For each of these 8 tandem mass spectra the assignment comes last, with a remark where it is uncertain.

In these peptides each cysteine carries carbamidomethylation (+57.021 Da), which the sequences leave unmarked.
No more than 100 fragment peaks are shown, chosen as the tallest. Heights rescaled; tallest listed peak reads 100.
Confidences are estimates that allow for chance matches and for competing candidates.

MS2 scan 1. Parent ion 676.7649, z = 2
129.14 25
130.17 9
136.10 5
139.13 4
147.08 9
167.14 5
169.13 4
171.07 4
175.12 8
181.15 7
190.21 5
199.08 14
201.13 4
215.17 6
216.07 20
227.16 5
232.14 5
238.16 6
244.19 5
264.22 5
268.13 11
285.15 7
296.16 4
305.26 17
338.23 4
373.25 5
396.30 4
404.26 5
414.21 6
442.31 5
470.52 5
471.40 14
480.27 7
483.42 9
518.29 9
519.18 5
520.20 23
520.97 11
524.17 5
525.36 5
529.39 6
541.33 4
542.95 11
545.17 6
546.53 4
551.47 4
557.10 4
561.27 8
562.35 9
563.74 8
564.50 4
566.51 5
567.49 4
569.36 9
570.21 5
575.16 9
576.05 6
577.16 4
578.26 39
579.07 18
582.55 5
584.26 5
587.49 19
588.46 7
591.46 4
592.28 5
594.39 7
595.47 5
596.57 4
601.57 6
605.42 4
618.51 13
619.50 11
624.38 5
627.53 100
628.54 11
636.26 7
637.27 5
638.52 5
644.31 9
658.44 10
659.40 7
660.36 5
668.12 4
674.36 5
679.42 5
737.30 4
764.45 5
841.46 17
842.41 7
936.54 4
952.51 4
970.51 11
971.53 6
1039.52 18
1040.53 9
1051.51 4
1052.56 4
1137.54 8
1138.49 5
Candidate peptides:
#1 SQS[Phospho]EYCNVGTK - 0.99
Ion assignments: 627.53 -> precursor-H3PO4++, 129.14 -> y_1-H2O, 216.07 -> b_2, 1039.52 -> y_9-H3PO4, 841.46 -> y_7, 305.26 -> y_3, 199.08 -> b_2-NH3, 970.51 -> y_8, 1040.53 -> y_9-H3PO4 isotope, 569.36 -> y_9++, 518.29 -> y_5, 147.08 -> y_1, 1137.54 -> y_9, 285.15 -> b_3-H3PO4, 842.41 -> y_7 isotope, 414.21 -> b_4-H3PO4, 971.53 -> y_8 isotope, 404.26 -> y_4, 136.10 -> imm Y, 1138.49 -> y_9 isotope, 952.51 -> y_8-H2O, 737.30 -> b_6-H3PO4

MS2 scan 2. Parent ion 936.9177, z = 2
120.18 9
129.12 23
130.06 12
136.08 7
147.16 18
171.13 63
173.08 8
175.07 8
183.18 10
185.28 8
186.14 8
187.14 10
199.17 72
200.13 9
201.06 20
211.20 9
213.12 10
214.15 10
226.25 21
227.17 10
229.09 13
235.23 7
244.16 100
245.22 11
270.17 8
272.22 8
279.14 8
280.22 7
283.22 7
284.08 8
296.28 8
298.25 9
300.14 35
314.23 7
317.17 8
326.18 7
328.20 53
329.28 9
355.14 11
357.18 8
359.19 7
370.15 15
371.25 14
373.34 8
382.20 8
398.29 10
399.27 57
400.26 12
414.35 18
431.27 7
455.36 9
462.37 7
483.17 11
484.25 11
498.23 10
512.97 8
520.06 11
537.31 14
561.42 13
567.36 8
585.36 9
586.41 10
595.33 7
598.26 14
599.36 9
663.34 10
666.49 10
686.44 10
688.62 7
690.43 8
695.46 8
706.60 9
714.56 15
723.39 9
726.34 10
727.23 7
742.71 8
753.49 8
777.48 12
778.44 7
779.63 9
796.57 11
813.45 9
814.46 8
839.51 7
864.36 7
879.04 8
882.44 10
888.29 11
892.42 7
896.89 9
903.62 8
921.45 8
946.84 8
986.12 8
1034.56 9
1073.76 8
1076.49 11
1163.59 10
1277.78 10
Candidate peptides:
#1 VVEAVNSDS[Phospho]DSEFGIPK - 0.75
#2 VVEAVNS[Phospho]DSDSEFGIPK - 0.20
Ion assignments, taking the likeliest candidate: 244.16 -> y_2, 199.17 -> b_2, 171.13 -> a_2, 399.27 -> b_4, 328.20 -> b_3, 300.14 -> a_3, 129.12 -> y_1-H2O, 226.25 -> y_2-H2O, 414.35 -> y_4, 147.16 -> y_1, 561.42 -> y_5, 777.48 -> y_7, 400.26 -> b_4 isotope, 1076.49 -> y_10-H3PO4, 498.23 -> b_5, 1163.59 -> y_11-H3PO4, 120.18 -> imm F, 690.43 -> y_6, 357.18 -> y_3, 814.46 -> b_8, 595.33 -> b_6-NH3, 892.42 -> y_8, 778.44 -> y_7 isotope

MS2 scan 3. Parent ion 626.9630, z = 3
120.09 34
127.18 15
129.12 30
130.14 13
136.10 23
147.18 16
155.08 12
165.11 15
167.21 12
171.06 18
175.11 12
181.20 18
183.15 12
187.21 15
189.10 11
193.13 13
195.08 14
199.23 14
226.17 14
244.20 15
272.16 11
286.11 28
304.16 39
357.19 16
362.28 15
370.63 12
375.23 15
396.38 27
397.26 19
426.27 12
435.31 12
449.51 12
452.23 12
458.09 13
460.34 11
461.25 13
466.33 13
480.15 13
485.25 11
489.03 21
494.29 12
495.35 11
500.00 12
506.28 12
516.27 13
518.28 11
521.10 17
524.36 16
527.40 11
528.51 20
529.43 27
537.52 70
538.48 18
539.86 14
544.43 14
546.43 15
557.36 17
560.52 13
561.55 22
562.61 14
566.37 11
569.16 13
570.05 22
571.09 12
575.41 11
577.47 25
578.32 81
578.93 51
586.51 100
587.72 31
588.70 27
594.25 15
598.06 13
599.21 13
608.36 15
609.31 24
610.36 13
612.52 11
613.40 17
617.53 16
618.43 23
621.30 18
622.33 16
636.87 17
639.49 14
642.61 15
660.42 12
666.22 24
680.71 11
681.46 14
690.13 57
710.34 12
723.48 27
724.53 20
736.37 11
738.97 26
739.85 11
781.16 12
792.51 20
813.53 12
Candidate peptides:
#1 STDVGFTPPSS[Phospho]PPTRPR - 0.85
#2 STDVGFTPPS[Phospho]SPPTRPR - 0.10
Ion assignments, taking the likeliest candidate: 586.51 -> y_10++, 578.32 -> b_12-H3PO4++, 537.52 -> y_10-H3PO4++ or y_9++, 690.13 -> y_13-H3PO4++, 578.93 -> b_11++, 304.16 -> b_3, 120.09 -> imm F, 529.43 -> y_4, 723.48 -> y_6, 738.97 -> y_13++, 792.51 -> y_7-H3PO4, 636.87 -> y_11++, 175.11 -> y_1, 710.34 -> y_12++, 272.16 -> y_2, 460.34 -> b_5, 189.10 -> b_2

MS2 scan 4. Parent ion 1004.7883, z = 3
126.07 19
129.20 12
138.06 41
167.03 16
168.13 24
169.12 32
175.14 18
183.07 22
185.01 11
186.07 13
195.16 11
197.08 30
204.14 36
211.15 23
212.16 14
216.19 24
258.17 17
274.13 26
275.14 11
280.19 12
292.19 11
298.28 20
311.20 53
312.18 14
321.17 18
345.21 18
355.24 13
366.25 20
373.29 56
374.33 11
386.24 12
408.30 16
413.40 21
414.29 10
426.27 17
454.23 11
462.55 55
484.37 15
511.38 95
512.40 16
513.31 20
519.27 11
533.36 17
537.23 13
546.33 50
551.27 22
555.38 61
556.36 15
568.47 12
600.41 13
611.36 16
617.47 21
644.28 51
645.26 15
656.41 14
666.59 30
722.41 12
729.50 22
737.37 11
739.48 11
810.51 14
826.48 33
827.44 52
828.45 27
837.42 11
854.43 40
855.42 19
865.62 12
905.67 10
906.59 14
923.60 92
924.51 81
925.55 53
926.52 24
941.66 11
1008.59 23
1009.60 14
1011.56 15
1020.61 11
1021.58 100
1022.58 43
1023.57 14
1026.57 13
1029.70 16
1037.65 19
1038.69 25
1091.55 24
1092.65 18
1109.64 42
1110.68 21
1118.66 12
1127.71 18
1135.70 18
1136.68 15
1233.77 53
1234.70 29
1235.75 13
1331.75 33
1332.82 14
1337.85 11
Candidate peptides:
#1 HGGS[Phospho]PQPLATTPLSQEPVNPPSEAS[Phospho]PTR - 0.95
Ion assignments: 1021.58 -> y_9, 511.38 -> y_9++, 923.60 -> y_9-H3PO4, 924.51 -> y_8, 373.29 -> y_3, 1233.77 -> y_12-H3PO4, 827.44 -> y_7, 644.28 -> b_6, 546.33 -> b_6-H3PO4, 1022.58 -> y_9 isotope, 854.43 -> b_8, 826.48 -> y_8-H3PO4, 1331.75 -> y_12, 666.59 -> y_12++, 1234.70 -> y_11, 828.45 -> y_7 isotope, 729.50 -> y_7-H3PO4, 513.31 -> y_5-H3PO4, 1037.65 -> y_10-H3PO4, 855.42 -> b_8 isotope, 175.14 -> y_1, 321.17 -> b_4-H3PO4, 1127.71 -> b_11 or y_21-H2O++, 1135.70 -> y_10, 1029.70 -> b_11-H3PO4, 611.36 -> y_5, 645.26 -> b_6 isotope, 1332.82 -> y_12 isotope, 1235.75 -> y_11 isotope, 1026.57 -> b_10, 568.47 -> y_10++, 722.41 -> y_6-H2O, 195.16 -> b_2, 837.42 -> b_8-NH3, 374.33 -> y_3 isotope

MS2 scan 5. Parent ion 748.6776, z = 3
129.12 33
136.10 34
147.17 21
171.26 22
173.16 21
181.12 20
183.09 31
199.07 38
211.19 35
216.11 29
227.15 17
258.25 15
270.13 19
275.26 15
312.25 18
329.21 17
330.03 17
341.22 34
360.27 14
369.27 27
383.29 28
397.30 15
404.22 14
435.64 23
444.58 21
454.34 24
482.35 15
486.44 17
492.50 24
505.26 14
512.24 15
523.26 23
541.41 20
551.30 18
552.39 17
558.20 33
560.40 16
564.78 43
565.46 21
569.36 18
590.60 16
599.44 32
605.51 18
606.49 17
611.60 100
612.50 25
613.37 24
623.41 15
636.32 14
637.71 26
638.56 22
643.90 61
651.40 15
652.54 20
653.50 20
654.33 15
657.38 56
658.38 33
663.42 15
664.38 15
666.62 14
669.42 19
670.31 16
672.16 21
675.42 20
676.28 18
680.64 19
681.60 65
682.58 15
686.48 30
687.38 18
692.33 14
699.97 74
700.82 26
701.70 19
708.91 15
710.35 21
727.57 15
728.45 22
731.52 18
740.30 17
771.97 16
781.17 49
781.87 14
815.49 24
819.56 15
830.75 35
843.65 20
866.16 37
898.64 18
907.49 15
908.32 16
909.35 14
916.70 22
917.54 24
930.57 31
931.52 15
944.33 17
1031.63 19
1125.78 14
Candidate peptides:
#1 SQGGGDGVS[Phospho]PTPPEGLAPGVEAGK - 0.60
#2 SQGGGDGVSPT[Phospho]PPEGLAPGVEAGK - 0.40
Ion assignments, taking the likeliest candidate: 611.60 -> y_13++, 657.38 -> y_7, 199.07 -> b_2-NH3, 129.12 -> y_1-H2O, 216.11 -> b_2, 728.45 -> y_8, 147.17 -> y_1, 843.65 -> y_17++, 898.64 -> y_10, 560.40 -> y_6 or b_13-H3PO4++, 275.26 -> y_3, 404.22 -> y_4

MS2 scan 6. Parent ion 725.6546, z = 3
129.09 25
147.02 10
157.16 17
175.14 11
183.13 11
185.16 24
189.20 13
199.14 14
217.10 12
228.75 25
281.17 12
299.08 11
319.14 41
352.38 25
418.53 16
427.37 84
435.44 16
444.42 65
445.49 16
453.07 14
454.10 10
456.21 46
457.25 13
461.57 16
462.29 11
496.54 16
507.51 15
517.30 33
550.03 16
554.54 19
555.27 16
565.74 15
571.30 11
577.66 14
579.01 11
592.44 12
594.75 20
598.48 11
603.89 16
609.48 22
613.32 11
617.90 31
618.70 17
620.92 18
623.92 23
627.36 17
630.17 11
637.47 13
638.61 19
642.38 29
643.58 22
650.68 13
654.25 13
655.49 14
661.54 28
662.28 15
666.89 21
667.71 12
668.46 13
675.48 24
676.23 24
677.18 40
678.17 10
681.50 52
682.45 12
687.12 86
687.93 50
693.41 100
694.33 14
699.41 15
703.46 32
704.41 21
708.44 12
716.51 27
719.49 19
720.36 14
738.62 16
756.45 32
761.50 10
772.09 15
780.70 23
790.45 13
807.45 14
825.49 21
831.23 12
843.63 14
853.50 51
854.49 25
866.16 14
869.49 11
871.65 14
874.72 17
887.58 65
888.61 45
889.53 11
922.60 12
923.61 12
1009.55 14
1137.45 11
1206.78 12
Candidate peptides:
#1 ESLSTHTSPSQS[Phospho]PNSVHGSR - 0.95
Ion assignments: 693.41 -> precursor-H3PO4+++, 427.37 -> y_8++, 853.50 -> y_8, 456.21 -> y_4, 319.14 -> y_3, 756.45 -> y_7 or b_7, 642.38 -> y_6, 661.54 -> b_13-H3PO4++ or y_13-H3PO4++, 854.49 -> y_8 isotope, 666.89 -> y_12++, 157.16 -> y_1-H2O, 627.36 -> a_6, 555.27 -> y_5, 199.14 -> b_2-H2O, 1009.55 -> b_10-H2O, 457.25 -> y_4 isotope, 217.10 -> b_2, 175.14 -> y_1

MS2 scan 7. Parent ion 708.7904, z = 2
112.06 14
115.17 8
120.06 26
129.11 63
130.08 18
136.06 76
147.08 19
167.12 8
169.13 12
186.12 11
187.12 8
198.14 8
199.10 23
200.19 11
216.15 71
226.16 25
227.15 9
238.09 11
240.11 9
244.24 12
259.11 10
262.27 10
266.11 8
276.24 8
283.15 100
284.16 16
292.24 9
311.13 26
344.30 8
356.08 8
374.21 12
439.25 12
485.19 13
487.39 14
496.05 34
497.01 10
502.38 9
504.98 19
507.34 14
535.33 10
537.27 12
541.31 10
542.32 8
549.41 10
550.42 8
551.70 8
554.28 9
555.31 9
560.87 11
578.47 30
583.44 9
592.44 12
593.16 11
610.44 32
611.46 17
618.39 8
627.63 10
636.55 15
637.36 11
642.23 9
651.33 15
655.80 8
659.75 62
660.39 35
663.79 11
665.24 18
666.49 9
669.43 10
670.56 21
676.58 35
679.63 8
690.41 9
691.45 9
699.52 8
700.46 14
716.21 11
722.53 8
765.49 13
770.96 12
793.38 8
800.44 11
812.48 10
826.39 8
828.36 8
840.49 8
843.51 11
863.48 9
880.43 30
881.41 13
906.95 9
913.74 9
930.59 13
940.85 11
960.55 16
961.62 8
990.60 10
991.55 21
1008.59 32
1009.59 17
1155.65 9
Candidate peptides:
#1 YFQDEEYKS[Phospho]K - 0.99
Ion assignments: 283.15 -> a_2, 216.15 -> y_2-H3PO4, 129.11 -> y_1-H2O, 659.75 -> precursor-H3PO4++, 1008.59 -> y_8-H3PO4, 880.43 -> y_7-H3PO4, 311.13 -> b_2, 120.06 -> imm F, 147.08 -> y_1, 665.24 -> b_5-H2O, 1009.59 -> y_8-H3PO4 isotope, 507.34 -> y_4-H3PO4, 881.41 -> y_7-H3PO4 isotope, 765.49 -> y_6-H3PO4, 537.27 -> b_4-NH3, 439.25 -> b_3, 812.48 -> b_6, 1155.65 -> y_9-H3PO4, 863.48 -> y_6, 554.28 -> b_4, 344.30 -> y_3-H3PO4

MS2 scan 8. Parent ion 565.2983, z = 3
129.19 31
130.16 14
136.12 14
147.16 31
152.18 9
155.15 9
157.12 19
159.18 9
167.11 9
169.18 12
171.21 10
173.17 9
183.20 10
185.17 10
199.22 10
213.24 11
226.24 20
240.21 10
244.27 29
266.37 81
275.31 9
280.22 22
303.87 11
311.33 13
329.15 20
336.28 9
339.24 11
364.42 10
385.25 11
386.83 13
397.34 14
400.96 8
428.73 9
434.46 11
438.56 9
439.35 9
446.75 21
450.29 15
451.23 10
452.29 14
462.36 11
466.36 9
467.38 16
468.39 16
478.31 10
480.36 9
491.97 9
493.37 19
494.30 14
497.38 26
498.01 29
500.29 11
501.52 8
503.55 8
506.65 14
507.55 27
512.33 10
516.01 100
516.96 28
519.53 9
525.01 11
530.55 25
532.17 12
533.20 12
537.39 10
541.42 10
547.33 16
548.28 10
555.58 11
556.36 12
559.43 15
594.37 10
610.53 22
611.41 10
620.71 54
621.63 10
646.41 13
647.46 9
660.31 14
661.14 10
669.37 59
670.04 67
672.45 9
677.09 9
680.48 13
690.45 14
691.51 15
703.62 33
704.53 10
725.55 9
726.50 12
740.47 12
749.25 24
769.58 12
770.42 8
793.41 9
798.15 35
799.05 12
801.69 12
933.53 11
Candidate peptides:
#1 VGSLPLEKGS[Phospho]PVTTTK - 0.95
Ion assignments: 669.37 -> y_12++, 620.71 -> y_11++ or y_12-H3PO4++, 798.15 -> y_15++, 147.16 -> y_1, 129.19 -> a_2 or y_1-H2O, 244.27 -> b_3, 157.12 -> b_2, 450.29 -> y_4, 646.41 -> y_6, 769.58 -> y_14++

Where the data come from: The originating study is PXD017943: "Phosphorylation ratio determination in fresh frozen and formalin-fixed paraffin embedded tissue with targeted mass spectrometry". Organism: Homo sapiens. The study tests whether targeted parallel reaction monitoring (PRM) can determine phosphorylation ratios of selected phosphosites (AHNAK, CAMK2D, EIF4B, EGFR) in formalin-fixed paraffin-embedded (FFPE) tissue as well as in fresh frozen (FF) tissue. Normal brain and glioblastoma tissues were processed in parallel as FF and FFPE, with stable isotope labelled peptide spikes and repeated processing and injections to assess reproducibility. The instrument was Orbitrap Fusion Lumos. Expect fragment mass errors of up to 0.5 m/z.